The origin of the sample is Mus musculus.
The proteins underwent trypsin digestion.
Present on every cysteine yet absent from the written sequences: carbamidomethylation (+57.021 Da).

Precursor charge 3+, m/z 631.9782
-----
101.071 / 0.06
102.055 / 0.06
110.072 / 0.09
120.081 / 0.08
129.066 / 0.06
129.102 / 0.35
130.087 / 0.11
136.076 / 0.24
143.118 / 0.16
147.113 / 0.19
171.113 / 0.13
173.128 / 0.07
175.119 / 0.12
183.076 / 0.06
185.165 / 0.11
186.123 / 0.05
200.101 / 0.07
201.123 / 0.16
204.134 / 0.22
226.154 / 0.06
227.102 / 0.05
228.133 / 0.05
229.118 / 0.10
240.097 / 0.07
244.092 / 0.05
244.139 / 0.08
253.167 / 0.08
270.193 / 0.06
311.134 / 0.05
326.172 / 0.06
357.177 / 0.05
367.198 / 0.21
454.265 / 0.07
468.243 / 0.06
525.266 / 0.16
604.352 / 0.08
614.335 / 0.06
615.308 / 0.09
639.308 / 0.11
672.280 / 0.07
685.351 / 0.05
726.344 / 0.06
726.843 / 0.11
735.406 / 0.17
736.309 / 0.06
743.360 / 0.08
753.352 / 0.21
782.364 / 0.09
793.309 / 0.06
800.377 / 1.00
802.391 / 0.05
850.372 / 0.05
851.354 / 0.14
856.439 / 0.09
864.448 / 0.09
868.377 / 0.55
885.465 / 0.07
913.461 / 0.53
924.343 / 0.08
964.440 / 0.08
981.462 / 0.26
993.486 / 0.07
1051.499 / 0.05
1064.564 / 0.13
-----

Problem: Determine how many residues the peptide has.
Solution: The peptide is 18 residues long.

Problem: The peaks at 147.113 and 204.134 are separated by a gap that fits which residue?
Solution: Observed 57.021, residue mass 57.021, matched to glycine (G).

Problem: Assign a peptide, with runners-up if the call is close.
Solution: KPEVSGSDILDNNGTYGK
Probability: 99%

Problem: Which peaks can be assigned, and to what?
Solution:
147.113 y1
204.134 y2
367.198 y3
468.243 y4
525.266 y5
639.308 y6
753.352 y7
868.377 y8
981.462 y9
226.154 b2
454.265 b4
685.351 b7
800.377 b8
913.461 b9
129.102 y1-H2O
130.087 y1-NH3
186.123 y2-H2O
850.372 y8-H2O
851.354 y8-NH3
964.440 y9-NH3
782.364 b8-H2O
885.465 a9
201.123 EV-CO internal
227.102 PE internal
229.118 EV internal
326.172 PEV internal
102.055 immonium E
136.076 immonium Y

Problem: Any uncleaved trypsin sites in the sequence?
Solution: None present.